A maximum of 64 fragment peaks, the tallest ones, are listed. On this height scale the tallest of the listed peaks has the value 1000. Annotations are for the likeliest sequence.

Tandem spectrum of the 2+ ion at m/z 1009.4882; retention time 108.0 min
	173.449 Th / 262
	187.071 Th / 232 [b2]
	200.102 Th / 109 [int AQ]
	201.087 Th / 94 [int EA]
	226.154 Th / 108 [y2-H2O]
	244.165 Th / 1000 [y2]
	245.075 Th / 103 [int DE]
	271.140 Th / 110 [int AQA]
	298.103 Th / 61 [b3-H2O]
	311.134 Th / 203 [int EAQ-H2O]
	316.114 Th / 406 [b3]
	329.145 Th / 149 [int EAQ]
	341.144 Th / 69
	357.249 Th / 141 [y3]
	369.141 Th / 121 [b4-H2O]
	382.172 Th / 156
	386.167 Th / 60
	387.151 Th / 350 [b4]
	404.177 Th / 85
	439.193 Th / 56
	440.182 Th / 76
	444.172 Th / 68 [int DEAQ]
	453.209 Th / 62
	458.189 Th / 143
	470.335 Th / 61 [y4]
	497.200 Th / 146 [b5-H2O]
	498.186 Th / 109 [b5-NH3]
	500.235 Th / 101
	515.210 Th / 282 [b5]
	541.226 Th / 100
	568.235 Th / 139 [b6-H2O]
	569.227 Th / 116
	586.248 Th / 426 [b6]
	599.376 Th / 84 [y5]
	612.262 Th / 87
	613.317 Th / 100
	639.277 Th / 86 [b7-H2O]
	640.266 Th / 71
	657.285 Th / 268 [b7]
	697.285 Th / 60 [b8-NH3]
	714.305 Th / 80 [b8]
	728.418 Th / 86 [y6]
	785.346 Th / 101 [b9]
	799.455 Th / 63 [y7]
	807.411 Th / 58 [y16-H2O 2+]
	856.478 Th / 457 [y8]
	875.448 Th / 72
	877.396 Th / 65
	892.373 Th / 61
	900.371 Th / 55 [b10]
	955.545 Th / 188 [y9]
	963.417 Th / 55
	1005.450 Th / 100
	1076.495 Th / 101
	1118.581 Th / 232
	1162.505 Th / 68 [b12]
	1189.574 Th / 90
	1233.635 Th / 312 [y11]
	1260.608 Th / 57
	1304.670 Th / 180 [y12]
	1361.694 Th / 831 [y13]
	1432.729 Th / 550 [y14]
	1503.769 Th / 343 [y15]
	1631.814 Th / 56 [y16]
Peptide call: ADEAQAAGADYVGAEELIPK
Certainty: secure
Theoretical neutral mass: 2016.9640 Da
Share of listed intensity explained: 78%
Source protein: Large ribosomal subunit protein uL1 (rplA, C0DBQ8)
Residues: 83-102
Neutral mass: 2016.962 Da
Residues the ladder does not order: A1-D2, P19-K20

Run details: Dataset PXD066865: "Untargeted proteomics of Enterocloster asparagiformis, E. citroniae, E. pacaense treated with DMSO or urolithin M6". The sample: material: cell lysate; treatment: vehicle (DMSO); time: 4 h. The proteins underwent trypsin digestion. Spectrometer: Orbitrap Fusion.